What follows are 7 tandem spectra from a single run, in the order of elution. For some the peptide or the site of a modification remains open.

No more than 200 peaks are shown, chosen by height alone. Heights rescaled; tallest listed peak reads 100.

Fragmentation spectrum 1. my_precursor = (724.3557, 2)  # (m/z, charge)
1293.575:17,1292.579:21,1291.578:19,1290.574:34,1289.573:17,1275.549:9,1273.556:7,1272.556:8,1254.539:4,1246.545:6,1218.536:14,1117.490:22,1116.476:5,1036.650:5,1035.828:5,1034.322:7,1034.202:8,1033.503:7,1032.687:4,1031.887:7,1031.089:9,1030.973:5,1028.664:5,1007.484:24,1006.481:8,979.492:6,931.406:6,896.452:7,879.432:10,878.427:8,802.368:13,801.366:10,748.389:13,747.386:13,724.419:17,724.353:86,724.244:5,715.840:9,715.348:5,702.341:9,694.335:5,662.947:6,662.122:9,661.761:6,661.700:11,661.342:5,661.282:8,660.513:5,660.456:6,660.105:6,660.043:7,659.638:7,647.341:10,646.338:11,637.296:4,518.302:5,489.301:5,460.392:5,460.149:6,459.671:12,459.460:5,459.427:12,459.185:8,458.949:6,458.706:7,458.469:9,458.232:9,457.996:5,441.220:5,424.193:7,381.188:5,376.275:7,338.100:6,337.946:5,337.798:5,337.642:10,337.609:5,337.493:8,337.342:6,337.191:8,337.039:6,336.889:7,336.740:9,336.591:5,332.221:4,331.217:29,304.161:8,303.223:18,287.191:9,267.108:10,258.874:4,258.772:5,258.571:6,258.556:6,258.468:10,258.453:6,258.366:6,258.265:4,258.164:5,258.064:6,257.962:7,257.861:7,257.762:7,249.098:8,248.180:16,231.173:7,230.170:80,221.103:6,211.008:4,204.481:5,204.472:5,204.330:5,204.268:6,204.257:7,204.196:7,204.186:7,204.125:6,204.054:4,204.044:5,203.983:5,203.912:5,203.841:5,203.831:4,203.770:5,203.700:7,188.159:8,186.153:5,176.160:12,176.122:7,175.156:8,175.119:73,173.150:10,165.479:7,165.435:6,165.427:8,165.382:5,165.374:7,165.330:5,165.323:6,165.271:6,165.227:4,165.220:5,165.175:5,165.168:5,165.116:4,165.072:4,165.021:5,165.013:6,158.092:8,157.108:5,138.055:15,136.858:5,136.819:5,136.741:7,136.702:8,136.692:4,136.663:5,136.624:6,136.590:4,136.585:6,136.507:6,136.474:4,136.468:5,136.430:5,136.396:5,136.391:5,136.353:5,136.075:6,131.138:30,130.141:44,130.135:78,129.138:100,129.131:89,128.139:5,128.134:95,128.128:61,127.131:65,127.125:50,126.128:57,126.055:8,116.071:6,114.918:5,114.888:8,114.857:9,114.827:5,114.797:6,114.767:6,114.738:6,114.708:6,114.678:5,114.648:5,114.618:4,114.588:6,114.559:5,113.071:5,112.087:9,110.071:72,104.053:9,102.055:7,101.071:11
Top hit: [+229.1629]-TWETMQHER selected as M+1
How sure: firm
Formula: C59[13C]4H96N17[15N]O19S
Fragment assignments:
101.071,Q immonium
102.055,E immonium
104.053,M immonium
110.071,H immonium
112.087,R-NH3 immonium
126.128,reporter ion
127.125,reporter ion
127.131,reporter ion
128.128,reporter ion
128.134,reporter ion
128.139,reporter ion
129.131,reporter ion
129.138,reporter ion
130.135,reporter ion
130.141,reporter ion
131.138,reporter ion
157.108,y1-H2O
158.092,y1-NH3
175.119,y1
176.122,y1 isotope
230.170,intact tag
231.173,intact tag isotope
303.223,a1
304.161,y2
331.217,b1
332.221,b1 isotope
424.193,y3-NH3
441.220,y3
489.301,a2
646.338,b3
647.341,b3 isotope
747.386,b4
748.389,b4 isotope
801.366,y6
802.368,y6 isotope
878.427,b5
879.432,b5 isotope
1006.481,b6
1007.484,b6 isotope

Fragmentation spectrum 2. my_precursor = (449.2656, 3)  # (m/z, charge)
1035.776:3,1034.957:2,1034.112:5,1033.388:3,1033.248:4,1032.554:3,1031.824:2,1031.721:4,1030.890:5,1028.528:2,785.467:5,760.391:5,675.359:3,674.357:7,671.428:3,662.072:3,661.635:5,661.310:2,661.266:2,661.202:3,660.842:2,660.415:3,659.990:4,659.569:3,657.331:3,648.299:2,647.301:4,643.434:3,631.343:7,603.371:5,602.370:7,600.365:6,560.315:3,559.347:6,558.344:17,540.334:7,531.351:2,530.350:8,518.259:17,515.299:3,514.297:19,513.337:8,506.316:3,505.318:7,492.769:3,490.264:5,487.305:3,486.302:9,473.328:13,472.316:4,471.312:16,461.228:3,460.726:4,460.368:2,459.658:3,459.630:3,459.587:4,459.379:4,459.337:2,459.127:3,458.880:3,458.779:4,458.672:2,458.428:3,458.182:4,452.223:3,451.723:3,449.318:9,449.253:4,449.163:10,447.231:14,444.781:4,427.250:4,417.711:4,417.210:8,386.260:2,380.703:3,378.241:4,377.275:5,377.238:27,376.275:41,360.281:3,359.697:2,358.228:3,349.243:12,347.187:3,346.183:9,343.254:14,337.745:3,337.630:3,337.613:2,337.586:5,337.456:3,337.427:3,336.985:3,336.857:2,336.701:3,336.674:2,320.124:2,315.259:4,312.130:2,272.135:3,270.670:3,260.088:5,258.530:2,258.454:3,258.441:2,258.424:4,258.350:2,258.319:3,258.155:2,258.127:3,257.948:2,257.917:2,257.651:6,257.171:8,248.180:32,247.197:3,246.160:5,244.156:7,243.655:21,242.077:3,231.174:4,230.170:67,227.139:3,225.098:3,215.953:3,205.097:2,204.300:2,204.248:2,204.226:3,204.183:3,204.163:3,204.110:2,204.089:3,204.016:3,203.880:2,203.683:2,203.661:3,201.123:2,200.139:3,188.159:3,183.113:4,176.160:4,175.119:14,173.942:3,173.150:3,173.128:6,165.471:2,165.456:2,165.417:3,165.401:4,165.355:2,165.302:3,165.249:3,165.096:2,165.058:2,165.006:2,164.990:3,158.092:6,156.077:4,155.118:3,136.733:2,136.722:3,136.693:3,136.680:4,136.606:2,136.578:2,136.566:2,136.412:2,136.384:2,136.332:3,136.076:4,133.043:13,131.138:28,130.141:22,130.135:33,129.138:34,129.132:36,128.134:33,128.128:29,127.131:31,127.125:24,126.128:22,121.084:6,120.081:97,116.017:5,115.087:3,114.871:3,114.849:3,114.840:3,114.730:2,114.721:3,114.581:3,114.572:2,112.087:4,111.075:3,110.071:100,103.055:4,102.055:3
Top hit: [+229.1629]-LQSLNLTGNR selected as M+1
How sure: firm
Formula: C54[13C]4H102N17[15N]O18
Fragment assignments:
112.087,R-NH3 immonium
126.128,reporter ion
127.125,reporter ion
127.131,reporter ion
128.128,reporter ion
128.134,reporter ion
129.132,reporter ion
129.138,reporter ion
130.135,reporter ion
130.141,reporter ion
131.138,reporter ion
158.092,y1-NH3
175.119,y1
230.170,intact tag
231.174,intact tag isotope
272.135,y2-NH3
315.259,a1
343.254,b1
346.183,y3
347.187,y3 isotope
447.231,y4
471.312,b2
472.316,b2 isotope
492.769,y9-H2O 2+
530.350,a3
531.351,a3 isotope
540.334,b3-H2O
558.344,b3
559.347,b3 isotope
560.315,y5
643.434,a4
657.331,y6-NH3
671.428,b4
674.357,y6
675.359,y6 isotope
785.467,b5

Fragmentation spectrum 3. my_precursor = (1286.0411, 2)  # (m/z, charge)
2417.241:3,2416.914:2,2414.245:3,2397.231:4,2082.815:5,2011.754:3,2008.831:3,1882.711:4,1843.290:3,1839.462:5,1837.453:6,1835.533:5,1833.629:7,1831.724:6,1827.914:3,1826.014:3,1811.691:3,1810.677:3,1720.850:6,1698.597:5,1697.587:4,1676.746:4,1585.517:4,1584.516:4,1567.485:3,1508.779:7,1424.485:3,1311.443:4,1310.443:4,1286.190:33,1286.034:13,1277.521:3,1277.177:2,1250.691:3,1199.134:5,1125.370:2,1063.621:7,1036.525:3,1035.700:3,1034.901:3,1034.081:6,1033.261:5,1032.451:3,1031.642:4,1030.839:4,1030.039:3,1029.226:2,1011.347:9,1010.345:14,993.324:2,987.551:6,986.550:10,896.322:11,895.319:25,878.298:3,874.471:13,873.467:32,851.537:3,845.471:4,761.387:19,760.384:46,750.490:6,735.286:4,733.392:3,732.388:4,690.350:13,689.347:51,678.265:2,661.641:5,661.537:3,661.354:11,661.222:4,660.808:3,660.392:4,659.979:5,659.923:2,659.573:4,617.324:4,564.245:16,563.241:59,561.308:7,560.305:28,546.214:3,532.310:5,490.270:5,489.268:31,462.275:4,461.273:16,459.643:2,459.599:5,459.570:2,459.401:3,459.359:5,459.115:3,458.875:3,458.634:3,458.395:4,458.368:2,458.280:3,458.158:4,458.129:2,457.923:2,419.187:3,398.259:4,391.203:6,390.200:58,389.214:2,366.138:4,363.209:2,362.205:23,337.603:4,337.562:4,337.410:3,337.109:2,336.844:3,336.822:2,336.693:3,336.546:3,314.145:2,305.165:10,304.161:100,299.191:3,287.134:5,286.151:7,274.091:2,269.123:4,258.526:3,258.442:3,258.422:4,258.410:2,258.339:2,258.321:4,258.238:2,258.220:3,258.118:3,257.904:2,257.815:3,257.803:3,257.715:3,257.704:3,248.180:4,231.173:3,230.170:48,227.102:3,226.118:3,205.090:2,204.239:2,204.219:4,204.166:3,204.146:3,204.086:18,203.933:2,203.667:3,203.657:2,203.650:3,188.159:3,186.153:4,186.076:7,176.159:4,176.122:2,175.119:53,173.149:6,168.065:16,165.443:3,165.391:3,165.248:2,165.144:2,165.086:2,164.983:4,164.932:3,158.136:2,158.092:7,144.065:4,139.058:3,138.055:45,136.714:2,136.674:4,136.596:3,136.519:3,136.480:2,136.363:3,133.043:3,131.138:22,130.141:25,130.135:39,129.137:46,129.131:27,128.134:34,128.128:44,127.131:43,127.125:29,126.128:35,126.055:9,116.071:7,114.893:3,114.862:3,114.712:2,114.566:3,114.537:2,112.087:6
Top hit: [+229.1629]-C[+57.0215]VAEALLC[+57.0215]N[+0.9840]GQDDC[+57.0215]GDGSDER
How sure: fair
Competing matches: [+229.1629]-C[+57.0215]VAEALLC[+57.0215]NGQDDC[+57.0215]GDGSDER selected as M+1 - speculative; [+229.1629]-C[+57.0215]VAEALLC[+57.0215]NGQ[+0.9840]DDC[+57.0215]GDGSDER - speculative
Fragment assignments under the best match:
112.087,R-NH3 immonium
126.128,reporter ion
127.125,reporter ion
127.131,reporter ion
128.128,reporter ion
128.134,reporter ion
129.131,reporter ion
129.137,reporter ion
130.135,reporter ion
130.141,reporter ion
131.138,reporter ion
133.043,C(cam) immonium
158.092,y1-NH3
175.119,y1
176.122,y1 isotope
230.170,intact tag
231.173,intact tag isotope
286.151,y2-H2O
287.134,y2-NH3
304.161,y2
305.165,y2 isotope
362.205,a1
363.209,a1 isotope
390.200,b1
391.203,b1 isotope
419.187,y3
461.273,a2
462.275,a2 isotope
489.268,b2
490.270,b2 isotope
532.310,a3
546.214,y5-NH3
560.305,b3
561.308,b3 isotope
563.241,y5
564.245,y5 isotope
661.354,a4
678.265,y6
689.347,b4
690.350,b4 isotope
732.388,a5
733.392,a5 isotope
735.286,y7
760.384,b5
761.387,b5 isotope
845.471,a6
873.467,b6
874.471,b6 isotope
878.298,y8-NH3
895.319,y8
896.322,y8 isotope
986.550,b7
987.551,b7 isotope
993.324,y9-NH3
1010.345,y9
1011.347,y9 isotope
1125.370,y10
1277.521,p-NH3 2+
1286.034,p 2+
1310.443,y12
1311.443,y12 isotope
1567.485,y14-H2O
1585.517,y14
1676.746,b13
1698.597,y15
1882.711,y17
2008.831,b16
2011.754,y18

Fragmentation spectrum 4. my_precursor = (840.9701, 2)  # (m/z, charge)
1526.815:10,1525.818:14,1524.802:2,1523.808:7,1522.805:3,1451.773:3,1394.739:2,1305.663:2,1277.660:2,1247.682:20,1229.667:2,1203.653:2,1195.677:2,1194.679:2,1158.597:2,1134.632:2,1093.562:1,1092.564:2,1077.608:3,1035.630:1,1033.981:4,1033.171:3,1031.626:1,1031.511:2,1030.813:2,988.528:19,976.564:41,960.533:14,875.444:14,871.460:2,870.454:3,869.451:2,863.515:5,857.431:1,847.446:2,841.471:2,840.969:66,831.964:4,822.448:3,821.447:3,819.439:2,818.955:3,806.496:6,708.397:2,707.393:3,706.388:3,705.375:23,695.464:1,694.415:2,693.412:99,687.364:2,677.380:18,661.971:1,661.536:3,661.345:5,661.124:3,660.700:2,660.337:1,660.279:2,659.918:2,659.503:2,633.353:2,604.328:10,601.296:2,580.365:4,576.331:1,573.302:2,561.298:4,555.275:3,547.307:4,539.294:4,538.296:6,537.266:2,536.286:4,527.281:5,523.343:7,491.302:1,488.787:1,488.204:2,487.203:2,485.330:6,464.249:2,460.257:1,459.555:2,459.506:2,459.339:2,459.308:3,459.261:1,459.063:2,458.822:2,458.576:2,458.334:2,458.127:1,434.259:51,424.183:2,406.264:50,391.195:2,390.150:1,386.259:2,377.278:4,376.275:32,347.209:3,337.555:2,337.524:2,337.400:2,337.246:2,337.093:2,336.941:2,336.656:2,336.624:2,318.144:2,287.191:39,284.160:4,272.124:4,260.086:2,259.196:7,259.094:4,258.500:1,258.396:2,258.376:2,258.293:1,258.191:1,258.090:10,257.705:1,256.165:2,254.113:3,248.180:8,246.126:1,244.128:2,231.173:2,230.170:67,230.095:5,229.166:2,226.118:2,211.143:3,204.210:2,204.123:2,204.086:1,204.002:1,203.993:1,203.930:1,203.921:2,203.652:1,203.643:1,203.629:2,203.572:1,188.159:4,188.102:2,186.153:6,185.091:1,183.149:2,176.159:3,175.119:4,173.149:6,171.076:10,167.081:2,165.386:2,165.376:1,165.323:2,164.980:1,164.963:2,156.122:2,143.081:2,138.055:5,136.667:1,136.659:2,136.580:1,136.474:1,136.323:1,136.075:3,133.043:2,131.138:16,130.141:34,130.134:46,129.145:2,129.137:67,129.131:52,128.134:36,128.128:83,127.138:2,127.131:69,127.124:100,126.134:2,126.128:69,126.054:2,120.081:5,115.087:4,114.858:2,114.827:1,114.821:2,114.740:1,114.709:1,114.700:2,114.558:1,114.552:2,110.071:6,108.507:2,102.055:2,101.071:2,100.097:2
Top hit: [+229.1629]-GFP[+15.9949]GTP[+15.9949]GLP[+15.9949]GFK[+229.1629]
How sure: good
Formula: C73[13C]8H123N15[15N]2O21
Fragment assignments:
120.081,F immonium
126.128,reporter ion
126.134,reporter ion
127.124,reporter ion
127.131,reporter ion
127.138,reporter ion
128.128,reporter ion
128.134,reporter ion
129.131,reporter ion
129.137,reporter ion
129.145,reporter ion
130.134,reporter ion
130.141,reporter ion
131.138,reporter ion
143.081,internal P[+15.9949]G-CO
171.076,internal P[+15.9949]G
230.170,intact tag
231.173,intact tag isotope
254.113,internal P[+15.9949]GT-H2O
259.196,a1
272.124,internal P[+15.9949]GT
284.160,internal P[+15.9949]GL
287.191,b1
318.144,internal FP[+15.9949]G
376.275,y1
377.278,y1 isotope
406.264,a2
434.259,b2
488.787,y7 2+
523.343,y2
547.307,b3
555.275,internal P[+15.9949]GTP[+15.9949]GL
576.331,a4
580.365,y3
601.296,internal P[+15.9949]GLP[+15.9949]GF
604.328,b4
677.380,a5
687.364,b5-H2O
693.412,y4
694.415,y4 isotope
705.375,b5
806.496,y5
831.964,p-H2O 2+
840.969,p 2+
841.471,p 2+ isotope
847.446,a7
857.431,b7-H2O
863.515,y6
875.444,b7
960.533,a8
976.564,y7
988.528,b8
1077.608,y8
1134.632,y9
1158.597,b10
1229.667,y10-H2O
1247.682,y10
1305.663,b11
1394.739,y11

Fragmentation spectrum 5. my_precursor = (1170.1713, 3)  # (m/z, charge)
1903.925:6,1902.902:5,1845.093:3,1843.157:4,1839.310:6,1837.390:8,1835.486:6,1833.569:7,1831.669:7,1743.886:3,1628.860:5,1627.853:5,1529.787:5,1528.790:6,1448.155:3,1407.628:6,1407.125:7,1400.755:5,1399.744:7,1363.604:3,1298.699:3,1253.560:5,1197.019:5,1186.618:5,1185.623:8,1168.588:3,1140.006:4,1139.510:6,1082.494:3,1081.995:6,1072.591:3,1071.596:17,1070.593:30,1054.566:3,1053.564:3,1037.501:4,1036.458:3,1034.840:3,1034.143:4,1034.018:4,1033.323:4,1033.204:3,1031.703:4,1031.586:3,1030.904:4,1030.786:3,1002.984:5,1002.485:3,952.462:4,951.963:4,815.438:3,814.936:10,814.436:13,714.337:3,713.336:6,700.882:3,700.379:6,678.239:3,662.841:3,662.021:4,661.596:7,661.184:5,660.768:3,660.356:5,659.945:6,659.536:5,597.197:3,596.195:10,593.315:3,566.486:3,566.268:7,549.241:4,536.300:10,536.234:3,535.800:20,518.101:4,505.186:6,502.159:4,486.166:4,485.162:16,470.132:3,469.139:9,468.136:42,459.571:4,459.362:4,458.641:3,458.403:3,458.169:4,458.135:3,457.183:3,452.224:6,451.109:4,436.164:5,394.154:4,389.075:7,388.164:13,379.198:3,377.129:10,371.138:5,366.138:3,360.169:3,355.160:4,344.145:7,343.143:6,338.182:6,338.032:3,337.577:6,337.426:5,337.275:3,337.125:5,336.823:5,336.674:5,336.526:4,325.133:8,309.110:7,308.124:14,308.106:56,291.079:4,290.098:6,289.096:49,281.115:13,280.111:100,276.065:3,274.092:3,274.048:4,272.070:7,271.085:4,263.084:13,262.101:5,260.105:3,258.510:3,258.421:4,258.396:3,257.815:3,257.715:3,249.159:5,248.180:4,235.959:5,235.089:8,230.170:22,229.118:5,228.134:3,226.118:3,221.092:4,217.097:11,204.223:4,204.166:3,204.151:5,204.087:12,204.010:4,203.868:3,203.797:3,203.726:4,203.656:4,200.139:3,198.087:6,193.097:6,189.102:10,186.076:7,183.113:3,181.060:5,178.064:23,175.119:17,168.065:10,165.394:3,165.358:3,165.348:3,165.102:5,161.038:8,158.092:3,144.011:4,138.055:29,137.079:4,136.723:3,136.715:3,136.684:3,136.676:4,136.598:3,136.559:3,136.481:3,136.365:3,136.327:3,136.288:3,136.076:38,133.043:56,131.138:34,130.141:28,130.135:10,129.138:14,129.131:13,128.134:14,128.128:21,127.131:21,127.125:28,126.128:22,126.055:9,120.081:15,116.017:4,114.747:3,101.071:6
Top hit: C[+57.0215]FC[+57.0215]QVSGYLDDC[+57.0215]TC[+57.0215]DVETIDK[+229.1629]FNNYR
How sure: firm
Formula: C145[13C]4H223N38[15N]O51S4
Fragment assignments:
101.071,Q immonium
120.081,F immonium
126.128,reporter ion
127.125,reporter ion
127.131,reporter ion
128.128,reporter ion
128.134,reporter ion
129.131,reporter ion
129.138,reporter ion
130.135,reporter ion
130.141,reporter ion
131.138,reporter ion
133.043,a1
136.076,Y immonium
158.092,y1-NH3
175.119,y1
193.097,internal GY-CO
200.139,internal QV-CO
221.092,internal GY
228.134,internal QV
229.118,internal LD
230.170,intact tag
276.065,internal DC[+57.0215]
280.111,a2
281.115,a2 isotope
289.096,internal C[+57.0215]Q
290.098,internal C[+57.0215]Q isotope
308.106,b2
308.124,internal SGY
309.110,b2 isotope
338.182,y2
344.145,internal LDD
388.164,internal C[+57.0215]QV
436.164,internal FC[+57.0215]Q
452.224,y3
468.136,b3
469.139,b3 isotope
535.800,y6 2+
536.300,y6 2+ isotope
549.241,y4-NH3
566.268,y4
593.315,y7 2+
596.195,b4
597.197,b4 isotope
678.239,b5-NH3
700.379,y9 2+
700.882,y9 2+ isotope
713.336,y5
714.337,y5 isotope
814.436,y11 2+
814.936,y11 2+ isotope
815.438,y11 2+ 2nd isotope
951.963,y13 2+
952.462,y13 2+ isotope
1002.485,y14 2+
1002.984,y14 2+ isotope
1053.564,y6-NH3
1054.566,y6-NH3 isotope
1070.593,y6
1071.596,y6 isotope
1072.591,y6 2nd isotope
1185.623,y7
1186.618,y7 isotope
1298.699,y8
1399.744,y9
1400.755,y9 isotope
1448.155,y22-H2O 2+
1528.790,y10
1529.787,y10 isotope
1627.853,y11
1628.860,y11 isotope

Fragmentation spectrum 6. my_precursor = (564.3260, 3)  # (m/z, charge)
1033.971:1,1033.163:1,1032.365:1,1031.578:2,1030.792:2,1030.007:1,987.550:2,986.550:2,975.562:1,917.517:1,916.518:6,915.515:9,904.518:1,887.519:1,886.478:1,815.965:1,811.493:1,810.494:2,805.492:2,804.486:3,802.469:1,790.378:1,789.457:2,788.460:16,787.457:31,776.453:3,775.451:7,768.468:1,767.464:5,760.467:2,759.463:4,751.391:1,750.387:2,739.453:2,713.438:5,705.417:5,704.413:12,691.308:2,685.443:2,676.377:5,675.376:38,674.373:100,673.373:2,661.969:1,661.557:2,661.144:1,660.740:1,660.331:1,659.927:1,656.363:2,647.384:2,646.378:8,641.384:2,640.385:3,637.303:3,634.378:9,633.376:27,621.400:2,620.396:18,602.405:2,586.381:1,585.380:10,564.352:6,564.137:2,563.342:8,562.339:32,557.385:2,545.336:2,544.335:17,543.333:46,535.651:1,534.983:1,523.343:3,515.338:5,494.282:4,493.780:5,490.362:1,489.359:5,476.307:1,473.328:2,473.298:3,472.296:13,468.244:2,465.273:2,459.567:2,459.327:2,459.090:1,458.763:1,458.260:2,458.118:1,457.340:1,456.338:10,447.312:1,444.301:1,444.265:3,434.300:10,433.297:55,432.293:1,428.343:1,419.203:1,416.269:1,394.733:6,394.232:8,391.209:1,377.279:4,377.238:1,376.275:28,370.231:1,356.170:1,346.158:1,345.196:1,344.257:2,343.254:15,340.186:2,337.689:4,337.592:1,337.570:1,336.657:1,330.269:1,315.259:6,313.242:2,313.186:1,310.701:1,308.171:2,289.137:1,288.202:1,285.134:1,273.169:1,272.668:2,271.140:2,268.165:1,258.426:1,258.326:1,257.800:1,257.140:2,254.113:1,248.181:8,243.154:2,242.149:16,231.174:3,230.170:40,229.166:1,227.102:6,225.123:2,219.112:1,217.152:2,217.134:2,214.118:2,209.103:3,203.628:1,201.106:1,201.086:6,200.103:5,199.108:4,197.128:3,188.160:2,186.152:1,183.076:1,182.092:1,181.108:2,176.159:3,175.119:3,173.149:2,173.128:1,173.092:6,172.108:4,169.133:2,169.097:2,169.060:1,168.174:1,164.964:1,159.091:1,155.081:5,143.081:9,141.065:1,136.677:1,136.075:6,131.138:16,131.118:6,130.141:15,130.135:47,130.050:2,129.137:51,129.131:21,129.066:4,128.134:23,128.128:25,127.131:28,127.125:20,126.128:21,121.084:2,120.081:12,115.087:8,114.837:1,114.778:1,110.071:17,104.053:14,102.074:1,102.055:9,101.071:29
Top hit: [+229.1629]-LEAMLQAAAEGK[+229.1629] selected as M+1
How sure: firm
Formula: C68[13C]8H130N16[15N]2O22S
Fragment assignments:
101.071,Q immonium
102.055,E immonium
102.074,Q immonium isotope
104.053,M immonium
115.087,internal AA-CO
126.128,reporter ion
127.125,reporter ion
127.131,reporter ion
128.128,reporter ion
128.134,reporter ion
129.131,reporter ion
129.137,reporter ion
130.135,reporter ion
130.141,reporter ion
131.138,reporter ion
143.081,internal AA
172.108,internal QA-CO
173.092,internal EA-CO
183.076,internal EA-H2O
200.103,internal QA
201.086,internal EA
201.106,internal QA isotope
214.118,internal AAA
217.152,y2 2+
230.170,intact tag
231.174,intact tag isotope
242.149,internal LQ
243.154,internal LQ isotope
271.140,internal QAA
272.668,y3-H2O 2+
273.169,y3-H2O 2+ isotope
313.186,internal LQA
315.259,a1
343.254,b1
344.257,b1 isotope
376.275,y1
377.279,y1 isotope
416.269,y2-NH3
433.297,y2
434.300,y2 isotope
444.301,a2
472.296,b2
473.298,b2 isotope
515.338,a3
543.333,b3
544.335,b3 isotope
545.336,b3 2nd isotope
562.339,y3
563.342,y3 isotope
633.376,y4
634.378,y4 isotope
646.378,a4
647.384,a4 isotope
656.363,b4-H2O
674.373,b4
675.376,b4 isotope
676.377,b4 2nd isotope
704.413,y5
705.417,y5 isotope
759.463,a5
760.467,a5 isotope
775.451,y6
776.453,y6 isotope
787.457,b5
788.460,b5 isotope
789.457,b5 2nd isotope
886.478,y7-NH3
887.519,a6
915.515,b6
916.518,b6 isotope
917.517,b6 2nd isotope
986.550,b7
987.550,b7 isotope

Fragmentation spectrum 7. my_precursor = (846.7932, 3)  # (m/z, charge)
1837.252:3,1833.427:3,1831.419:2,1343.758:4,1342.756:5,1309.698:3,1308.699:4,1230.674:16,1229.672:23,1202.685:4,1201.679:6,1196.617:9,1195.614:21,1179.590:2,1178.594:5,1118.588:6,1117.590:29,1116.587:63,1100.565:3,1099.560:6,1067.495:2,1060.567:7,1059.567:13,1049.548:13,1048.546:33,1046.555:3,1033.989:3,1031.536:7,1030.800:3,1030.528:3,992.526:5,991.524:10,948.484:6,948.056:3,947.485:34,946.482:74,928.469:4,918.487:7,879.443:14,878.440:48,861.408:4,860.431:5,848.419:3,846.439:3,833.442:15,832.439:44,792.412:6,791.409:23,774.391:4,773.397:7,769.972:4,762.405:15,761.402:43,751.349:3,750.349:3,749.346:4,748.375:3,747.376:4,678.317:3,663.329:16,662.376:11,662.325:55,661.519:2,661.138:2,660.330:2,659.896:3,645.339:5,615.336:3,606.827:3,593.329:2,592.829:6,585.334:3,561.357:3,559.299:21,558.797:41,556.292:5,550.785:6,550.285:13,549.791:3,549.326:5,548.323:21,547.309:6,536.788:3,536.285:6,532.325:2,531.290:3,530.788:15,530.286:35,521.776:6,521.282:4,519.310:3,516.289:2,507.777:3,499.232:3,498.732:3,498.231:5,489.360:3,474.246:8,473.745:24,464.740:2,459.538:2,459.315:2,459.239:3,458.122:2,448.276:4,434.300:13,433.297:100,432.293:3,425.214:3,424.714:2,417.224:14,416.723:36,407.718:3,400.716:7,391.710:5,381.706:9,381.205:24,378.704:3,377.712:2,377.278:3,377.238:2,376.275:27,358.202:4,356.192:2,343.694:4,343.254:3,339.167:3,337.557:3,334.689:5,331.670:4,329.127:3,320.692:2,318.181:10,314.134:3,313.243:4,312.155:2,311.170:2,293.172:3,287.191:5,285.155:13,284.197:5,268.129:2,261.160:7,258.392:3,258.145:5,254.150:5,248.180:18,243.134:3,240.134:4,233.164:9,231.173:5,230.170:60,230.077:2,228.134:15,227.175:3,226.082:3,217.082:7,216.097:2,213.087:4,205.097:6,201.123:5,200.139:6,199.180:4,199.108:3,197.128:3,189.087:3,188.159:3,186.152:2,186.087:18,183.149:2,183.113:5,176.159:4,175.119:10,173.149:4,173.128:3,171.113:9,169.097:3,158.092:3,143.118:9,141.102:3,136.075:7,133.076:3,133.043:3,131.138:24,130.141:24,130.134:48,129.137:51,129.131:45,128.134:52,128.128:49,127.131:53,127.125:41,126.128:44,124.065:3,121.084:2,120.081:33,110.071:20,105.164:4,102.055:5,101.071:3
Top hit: [+229.1629]-GPYDVANLGLLFGLSENDGK[+229.1629] selected as M+1
How sure: firm
Formula: C109[13C]8H183N25[15N]2O35
Fragment assignments:
102.055,E immonium
120.081,F immonium
121.084,F immonium isotope
126.128,reporter ion
127.125,reporter ion
127.131,reporter ion
128.128,reporter ion
128.134,reporter ion
129.131,reporter ion
129.137,reporter ion
130.134,reporter ion
130.141,reporter ion
131.138,reporter ion
136.075,Y immonium
143.118,internal VA-CO
158.092,internal AN-CO
171.113,internal VA
173.128,internal LS-CO
183.113,internal LS-H2O
186.087,internal AN
189.087,internal SE-CO
199.180,internal LL-CO
200.139,internal NL-CO
201.123,internal LS
205.097,internal FG
217.082,internal SE
227.175,internal LL
228.134,internal NL
230.077,internal ND
230.170,intact tag
231.173,intact tag isotope
233.164,internal LF-CO
240.134,internal GLS-H2O
258.145,internal GLS
261.160,internal LF
284.197,internal LGL
285.155,internal VAN
287.191,b1
318.181,internal LFG
356.192,internal ANLG
376.275,y1
377.278,y1 isotope
433.297,y2
434.300,y2 isotope
519.310,a3
547.309,b3
548.323,y3
549.326,y3 isotope
645.339,y4-NH3
761.402,b5
762.405,b5 isotope
773.397,y5-H2O
791.409,y5
792.412,y5 isotope
832.439,b6
833.442,b6 isotope
860.431,y6-H2O
861.408,y6-NH3
878.440,y6
879.443,y6 isotope
918.487,a7
928.469,b7-H2O
946.482,b7
947.485,b7 isotope
948.484,b7 2nd isotope
991.524,y7
992.526,y7 isotope
1030.528,y8-H2O
1031.536,y8-H2O isotope
1048.546,y8
1049.548,y8 isotope
1059.567,b8
1060.567,b8 isotope
1099.560,b9-NH3
1100.565,b9-NH3 isotope
1116.587,b9
1117.590,b9 isotope
1118.588,b9 2nd isotope
1178.594,y9-NH3
1179.590,y9-NH3 isotope
1195.614,y9
1196.617,y9 isotope
1201.679,a10
1202.685,a10 isotope
1229.672,b10
1230.674,b10 isotope
1308.699,y10
1309.698,y10 isotope
1342.756,b11
1343.758,b11 isotope

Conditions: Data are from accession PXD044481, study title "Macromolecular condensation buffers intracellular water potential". The origin of the sample is Mus musculus. Protease: trypsin. Acquired on Q Exactive with HCD.